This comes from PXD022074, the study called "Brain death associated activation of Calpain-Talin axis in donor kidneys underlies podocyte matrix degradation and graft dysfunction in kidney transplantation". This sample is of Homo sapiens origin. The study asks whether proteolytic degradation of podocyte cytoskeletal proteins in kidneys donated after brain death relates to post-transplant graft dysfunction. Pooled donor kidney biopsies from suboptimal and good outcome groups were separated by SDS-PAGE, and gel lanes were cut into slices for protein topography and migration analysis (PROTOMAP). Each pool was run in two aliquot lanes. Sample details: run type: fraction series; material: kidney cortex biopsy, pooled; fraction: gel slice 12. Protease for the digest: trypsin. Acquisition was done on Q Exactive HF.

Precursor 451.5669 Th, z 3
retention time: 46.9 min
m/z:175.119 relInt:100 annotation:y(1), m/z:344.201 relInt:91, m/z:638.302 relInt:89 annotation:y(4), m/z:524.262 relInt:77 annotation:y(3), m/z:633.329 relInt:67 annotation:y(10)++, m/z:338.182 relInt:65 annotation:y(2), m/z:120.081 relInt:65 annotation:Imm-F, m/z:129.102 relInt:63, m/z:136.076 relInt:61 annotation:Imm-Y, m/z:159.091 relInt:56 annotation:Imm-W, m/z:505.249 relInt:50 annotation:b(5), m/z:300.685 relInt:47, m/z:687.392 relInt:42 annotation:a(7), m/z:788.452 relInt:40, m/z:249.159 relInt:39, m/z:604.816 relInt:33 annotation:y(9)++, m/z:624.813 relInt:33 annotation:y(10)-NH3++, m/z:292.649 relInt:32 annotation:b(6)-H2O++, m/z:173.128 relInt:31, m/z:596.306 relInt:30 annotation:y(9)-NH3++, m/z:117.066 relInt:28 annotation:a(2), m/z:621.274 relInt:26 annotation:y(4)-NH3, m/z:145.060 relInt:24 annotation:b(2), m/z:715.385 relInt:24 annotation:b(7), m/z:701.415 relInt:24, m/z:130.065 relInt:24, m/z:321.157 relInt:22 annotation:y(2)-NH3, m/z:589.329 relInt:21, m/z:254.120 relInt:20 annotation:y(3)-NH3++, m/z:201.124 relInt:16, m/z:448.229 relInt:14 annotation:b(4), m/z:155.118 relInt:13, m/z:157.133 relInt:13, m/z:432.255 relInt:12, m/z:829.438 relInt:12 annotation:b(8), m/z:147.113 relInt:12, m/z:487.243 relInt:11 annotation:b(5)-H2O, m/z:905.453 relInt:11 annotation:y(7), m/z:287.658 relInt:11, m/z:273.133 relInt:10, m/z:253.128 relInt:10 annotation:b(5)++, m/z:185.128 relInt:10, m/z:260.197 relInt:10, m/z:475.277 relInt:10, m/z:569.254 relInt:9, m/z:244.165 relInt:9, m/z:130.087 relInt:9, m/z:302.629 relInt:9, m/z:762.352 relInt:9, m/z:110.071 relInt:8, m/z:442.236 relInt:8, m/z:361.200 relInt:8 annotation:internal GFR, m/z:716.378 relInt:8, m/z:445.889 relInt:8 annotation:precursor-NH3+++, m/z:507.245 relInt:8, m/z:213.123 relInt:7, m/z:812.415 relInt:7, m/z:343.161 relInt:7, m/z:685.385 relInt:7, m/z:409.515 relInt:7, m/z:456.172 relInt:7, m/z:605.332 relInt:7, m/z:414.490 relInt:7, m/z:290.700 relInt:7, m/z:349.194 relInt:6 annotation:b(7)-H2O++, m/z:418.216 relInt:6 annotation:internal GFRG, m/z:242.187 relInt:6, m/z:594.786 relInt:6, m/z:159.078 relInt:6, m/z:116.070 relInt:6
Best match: SGFRGPLNWYR, 99%
Precursor error: +0.2 ppm | Bonds covered: 8 of 10 | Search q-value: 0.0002 | Species: Homo sapiens | Neutral mass: 1351.679 Da | Order taken from the database: F3-R4, P6-L7